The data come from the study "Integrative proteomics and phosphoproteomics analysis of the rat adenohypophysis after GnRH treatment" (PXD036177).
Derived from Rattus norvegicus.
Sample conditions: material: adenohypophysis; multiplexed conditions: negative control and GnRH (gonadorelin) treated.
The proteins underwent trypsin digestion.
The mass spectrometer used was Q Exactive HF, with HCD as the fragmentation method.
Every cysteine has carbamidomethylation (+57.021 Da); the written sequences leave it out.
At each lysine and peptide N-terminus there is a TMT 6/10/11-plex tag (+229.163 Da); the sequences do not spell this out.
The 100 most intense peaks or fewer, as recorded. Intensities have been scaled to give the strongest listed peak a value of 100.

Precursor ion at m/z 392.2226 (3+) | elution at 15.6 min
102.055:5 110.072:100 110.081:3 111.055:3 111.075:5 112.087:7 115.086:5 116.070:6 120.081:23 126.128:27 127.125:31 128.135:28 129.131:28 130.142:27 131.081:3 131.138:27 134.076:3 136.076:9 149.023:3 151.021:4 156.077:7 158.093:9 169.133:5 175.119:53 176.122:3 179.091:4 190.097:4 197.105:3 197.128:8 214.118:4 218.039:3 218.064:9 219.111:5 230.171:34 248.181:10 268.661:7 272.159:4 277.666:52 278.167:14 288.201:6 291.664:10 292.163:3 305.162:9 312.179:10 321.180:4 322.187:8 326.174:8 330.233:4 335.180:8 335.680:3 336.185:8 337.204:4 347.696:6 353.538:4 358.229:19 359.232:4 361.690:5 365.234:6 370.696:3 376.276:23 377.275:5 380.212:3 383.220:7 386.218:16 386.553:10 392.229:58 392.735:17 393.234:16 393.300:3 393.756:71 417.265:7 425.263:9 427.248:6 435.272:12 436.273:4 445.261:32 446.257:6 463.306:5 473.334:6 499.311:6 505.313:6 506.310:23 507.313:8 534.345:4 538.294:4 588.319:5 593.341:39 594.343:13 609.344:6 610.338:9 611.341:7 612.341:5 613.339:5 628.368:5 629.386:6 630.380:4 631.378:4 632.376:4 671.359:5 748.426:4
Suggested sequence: QSHSALFR
Chance of being right: 99%
Monoisotopic mass: 1173.6457 Da; Precursor mass error: +0.2 ppm; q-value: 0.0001
Fragment assignments:
immonium H	110.072
immonium H 13C	111.075
immonium R-NH3	112.087
immonium F	120.081
tag reporter	126.128
tag reporter	127.125
tag reporter	128.135
tag reporter	129.131
tag reporter	130.142
tag reporter	131.138
y1-NH3+	158.093
y1+	175.119
y1+ 13C	176.122
whole tag	230.171
int. SAL	272.159
b3++	291.664
b3++ 13C	292.163
y2-NH3+	305.162
y2+	322.187
b4-H2O++	326.174
a1+	330.233
b4++	335.180
b4++ 13C	335.680
b1+	358.229
b1+ 13C	359.232
b5-H2O++	361.690
b5++	370.696
precursor-H2O+++	386.218
precursor-H2O+++ 13C	386.553
a2+	417.265
y3+	435.272
y3+ 13C	436.273
b2+	445.261
y4+	506.310
y4+ 13C	507.313
y5+	593.341
y5+ 13C	594.343